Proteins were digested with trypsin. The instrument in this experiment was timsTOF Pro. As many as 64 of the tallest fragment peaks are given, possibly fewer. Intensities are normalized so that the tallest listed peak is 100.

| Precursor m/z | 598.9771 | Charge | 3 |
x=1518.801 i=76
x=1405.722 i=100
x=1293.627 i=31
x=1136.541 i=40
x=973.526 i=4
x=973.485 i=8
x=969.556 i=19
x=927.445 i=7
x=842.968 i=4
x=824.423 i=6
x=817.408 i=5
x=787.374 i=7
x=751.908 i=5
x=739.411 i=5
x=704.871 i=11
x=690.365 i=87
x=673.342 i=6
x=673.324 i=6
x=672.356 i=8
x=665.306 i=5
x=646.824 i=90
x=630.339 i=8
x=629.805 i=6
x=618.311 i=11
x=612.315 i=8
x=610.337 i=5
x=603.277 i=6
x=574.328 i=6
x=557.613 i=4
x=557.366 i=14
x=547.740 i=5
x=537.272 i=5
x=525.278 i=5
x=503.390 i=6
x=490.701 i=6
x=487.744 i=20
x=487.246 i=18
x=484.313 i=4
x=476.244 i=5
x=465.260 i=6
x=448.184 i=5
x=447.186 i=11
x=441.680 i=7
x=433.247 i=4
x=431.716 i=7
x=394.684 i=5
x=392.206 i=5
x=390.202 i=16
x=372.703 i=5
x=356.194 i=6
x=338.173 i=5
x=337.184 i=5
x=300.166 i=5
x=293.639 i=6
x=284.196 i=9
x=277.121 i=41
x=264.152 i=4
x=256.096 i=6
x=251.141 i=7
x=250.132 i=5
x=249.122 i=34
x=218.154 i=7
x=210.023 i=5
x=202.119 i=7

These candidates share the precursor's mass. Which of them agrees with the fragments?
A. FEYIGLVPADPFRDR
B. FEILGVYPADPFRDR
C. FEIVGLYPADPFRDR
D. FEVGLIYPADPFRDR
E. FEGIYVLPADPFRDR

Best fit: B
Matched b and y ions stand at 6 for A, 11 for B, 9 for C, 7 for D and 6 for E.

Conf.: 0.99
Ion assignments:
ion	m/z
y12	1405.722
y11^2	646.824
y5	690.365
y13	1518.801
b2	277.121
y9	1136.541
a2	249.122
y8^2 isotope	487.744
y8^2	487.246
b3	390.202
internal YPAD	447.186
y10^2	618.311
internal ILG	284.196
y5-H2O	672.356
y8	973.485
y6-H2O	787.374
y14^2	824.423
y5-NH3	673.342
y6-NH3^2	394.684
internal LGVY	433.247